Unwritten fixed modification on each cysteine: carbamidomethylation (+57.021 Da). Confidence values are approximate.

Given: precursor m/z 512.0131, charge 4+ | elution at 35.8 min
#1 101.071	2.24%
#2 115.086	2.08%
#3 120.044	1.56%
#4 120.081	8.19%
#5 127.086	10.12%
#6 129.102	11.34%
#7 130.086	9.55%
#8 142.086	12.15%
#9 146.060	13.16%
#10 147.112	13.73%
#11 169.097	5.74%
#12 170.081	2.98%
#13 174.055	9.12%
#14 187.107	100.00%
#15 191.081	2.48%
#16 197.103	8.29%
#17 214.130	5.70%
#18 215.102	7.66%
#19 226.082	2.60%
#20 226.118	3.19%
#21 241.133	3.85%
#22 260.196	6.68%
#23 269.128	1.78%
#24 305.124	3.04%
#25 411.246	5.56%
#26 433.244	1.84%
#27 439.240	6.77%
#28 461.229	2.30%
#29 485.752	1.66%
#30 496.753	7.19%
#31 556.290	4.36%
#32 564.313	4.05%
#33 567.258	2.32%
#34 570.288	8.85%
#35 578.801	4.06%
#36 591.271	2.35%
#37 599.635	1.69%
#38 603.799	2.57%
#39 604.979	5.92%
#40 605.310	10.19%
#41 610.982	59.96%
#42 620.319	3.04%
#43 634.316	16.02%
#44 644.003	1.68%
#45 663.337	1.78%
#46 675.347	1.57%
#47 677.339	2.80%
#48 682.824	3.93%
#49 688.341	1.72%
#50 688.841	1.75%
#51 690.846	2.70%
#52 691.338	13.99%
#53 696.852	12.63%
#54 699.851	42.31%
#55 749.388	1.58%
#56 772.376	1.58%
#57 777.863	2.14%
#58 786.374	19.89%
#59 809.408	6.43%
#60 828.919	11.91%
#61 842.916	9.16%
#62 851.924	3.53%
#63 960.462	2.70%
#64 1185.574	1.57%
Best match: DVGRPQPGRENFQNW[Trp->Kynurenin]LK, 90%
Modifications: oxidation to kynurenine on W15
Elemental formula: C89H137N29O27
Monoisotopic mass: 2044.0239 Da
Error: -0.3 ppm
Explained intensity: 50%
Bonds covered: 9 of 16
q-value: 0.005
Organism: Homo sapiens
Ion assignments:
| m/z | ion |
|---|---|
| 101.071 | Imm-Q |
| 120.081 | Imm-F |
| 129.102 | y(1)-H2O |
| 130.086 | y(1)-NH3 |
| 147.112 | y(1) |
| 187.107 | a(2) |
| 214.130 | internal GR |
| 215.102 | b(2) |
| 226.118 | internal PQ |
| 260.196 | y(2) |
| 305.124 | internal NW[Trp->Kynurenin] |
| 433.244 | y(3)-NH3 |
| 439.240 | internal GRPQ |
| 564.313 | y(4) |
| 603.799 | b(11)++ |
| 610.982 | y(15)+++ |
| 644.003 | y(16)+++ |
| 675.347 | y(5)-NH3 |
| 677.339 | b(12)++ |
| 688.341 | y(11)-NH3++ |
| 688.841 | y(11)-NH3++ 13C |
| 696.852 | y(11)++ |
| 809.408 | y(13)++ |

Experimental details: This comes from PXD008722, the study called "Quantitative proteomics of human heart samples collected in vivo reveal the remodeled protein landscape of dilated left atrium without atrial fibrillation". The sample comes from Homo sapiens. Sample conditions: material: right atrium biopsy; clinical group: mitral valve regurgitation; fraction: 11. The sample was digested using trypsin. The fragmentation method was HCD, and the measurements were made on Q Exactive.